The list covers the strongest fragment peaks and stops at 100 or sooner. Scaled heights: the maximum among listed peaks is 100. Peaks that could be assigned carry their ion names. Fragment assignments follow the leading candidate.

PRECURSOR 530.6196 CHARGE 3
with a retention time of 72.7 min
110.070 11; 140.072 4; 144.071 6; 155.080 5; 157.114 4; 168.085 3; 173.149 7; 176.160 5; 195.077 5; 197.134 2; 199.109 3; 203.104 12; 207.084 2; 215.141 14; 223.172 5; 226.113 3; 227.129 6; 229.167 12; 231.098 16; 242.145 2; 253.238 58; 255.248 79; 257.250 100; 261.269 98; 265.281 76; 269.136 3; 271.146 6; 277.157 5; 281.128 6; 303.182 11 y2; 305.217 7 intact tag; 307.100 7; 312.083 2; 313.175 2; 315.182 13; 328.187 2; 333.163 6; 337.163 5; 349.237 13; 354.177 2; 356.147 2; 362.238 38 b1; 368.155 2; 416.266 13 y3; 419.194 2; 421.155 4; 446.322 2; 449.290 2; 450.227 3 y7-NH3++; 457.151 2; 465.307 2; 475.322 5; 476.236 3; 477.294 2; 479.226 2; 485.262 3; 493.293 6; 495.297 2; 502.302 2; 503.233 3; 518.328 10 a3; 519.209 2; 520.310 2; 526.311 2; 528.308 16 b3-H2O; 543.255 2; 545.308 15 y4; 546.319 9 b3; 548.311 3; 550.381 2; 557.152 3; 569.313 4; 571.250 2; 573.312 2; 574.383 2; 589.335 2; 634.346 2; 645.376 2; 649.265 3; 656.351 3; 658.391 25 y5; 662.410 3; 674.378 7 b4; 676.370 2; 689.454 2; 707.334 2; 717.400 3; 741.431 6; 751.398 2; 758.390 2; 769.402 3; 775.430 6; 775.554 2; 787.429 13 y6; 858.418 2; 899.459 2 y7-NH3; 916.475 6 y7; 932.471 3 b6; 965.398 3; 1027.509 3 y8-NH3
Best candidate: (+304.21)-GPSQEELEIQR (confidence 99%)
Matched intensity: 20% | Bonds covered: 8 of 10 | Specificity: one end was not made by the enzyme | Residues the ladder does not order: P2-S3, Q10-R11

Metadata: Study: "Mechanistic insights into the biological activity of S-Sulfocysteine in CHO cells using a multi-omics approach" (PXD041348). The sample derives from Cricetulus griseus. Protease: trypsin. Measured on timsTOF Pro.